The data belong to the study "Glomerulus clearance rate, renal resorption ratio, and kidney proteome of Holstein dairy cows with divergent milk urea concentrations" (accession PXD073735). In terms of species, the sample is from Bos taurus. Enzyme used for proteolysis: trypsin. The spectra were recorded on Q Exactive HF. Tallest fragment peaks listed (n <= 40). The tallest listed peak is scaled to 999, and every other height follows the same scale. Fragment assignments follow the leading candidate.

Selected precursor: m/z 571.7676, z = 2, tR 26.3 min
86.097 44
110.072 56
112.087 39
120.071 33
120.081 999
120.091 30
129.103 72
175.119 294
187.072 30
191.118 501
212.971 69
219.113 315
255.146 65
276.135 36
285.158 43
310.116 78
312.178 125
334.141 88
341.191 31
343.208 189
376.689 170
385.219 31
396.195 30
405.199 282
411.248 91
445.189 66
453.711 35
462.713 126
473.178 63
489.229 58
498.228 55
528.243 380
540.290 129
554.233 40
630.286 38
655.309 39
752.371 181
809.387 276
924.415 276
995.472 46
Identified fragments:
175.119 y1 +R
312.178 y2 +H
411.248 y3 +V
540.290 y4 +E
752.371 y6 +PD
376.689 y6++
809.387 y7 +G
405.199 y7++
924.415 y8 +D
462.713 y8++
498.228 y9++ +A
219.113 b2 +FA
334.141 b3 +D
396.195 y7-H2O++
453.711 y8-H2O++
489.229 y9-H2O++
191.118 a2
187.072 AD internal
110.072 H immonium
112.087 R-NH3 immonium
120.081 F immonium
Call: FADGPDEVHR
Est. probability: 99%
Modified residues: none
Theoretical neutral mass: 1141.5152 Da
Backbone bonds with an ion: 8 of 9
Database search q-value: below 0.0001
Organism: Bos taurus
Residues whose order the peaks leave open: P5-D6